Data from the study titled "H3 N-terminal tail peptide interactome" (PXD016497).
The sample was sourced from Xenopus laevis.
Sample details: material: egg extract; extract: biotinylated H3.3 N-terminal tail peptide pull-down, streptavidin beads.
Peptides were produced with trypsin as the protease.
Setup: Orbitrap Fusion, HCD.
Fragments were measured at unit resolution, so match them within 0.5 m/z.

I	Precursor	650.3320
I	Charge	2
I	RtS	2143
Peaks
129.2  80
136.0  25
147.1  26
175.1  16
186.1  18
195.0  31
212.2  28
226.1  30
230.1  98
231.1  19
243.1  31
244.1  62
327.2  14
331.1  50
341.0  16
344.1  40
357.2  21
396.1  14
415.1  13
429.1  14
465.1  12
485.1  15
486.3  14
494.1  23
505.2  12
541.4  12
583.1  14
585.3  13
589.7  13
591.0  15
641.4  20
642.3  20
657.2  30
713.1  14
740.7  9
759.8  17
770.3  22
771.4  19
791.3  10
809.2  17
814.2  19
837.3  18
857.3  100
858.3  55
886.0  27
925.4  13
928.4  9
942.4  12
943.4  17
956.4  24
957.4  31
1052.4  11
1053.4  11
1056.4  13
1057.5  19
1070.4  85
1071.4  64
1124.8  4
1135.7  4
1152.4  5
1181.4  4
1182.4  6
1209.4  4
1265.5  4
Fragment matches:
Imm-Y	136.0
y1	147.1
y2-H2O	226.1
b2	230.1
y2	244.1
y3	331.1
b3	344.1
a4	415.1
y7^2	429.1
y4	494.1
prec-H2O^2	641.4
y5	657.2
y6	770.3
y7	857.3
y7 13C	858.3
y8	956.4
y9-H2O	1052.4
b9	1056.4
y9	1070.4
y9 13C	1071.4
y10-NH3	1181.4
Ranking:
* TQNVSIYYSPK	0.99
PTMs: none
Elemental formula: C59H90N14O19
Share of listed intensity explained: 53%
Bond coverage: 9 of 10
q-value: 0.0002
Neutral mass: 1298.649 Da
Residues the ladder does not order: T1-Q2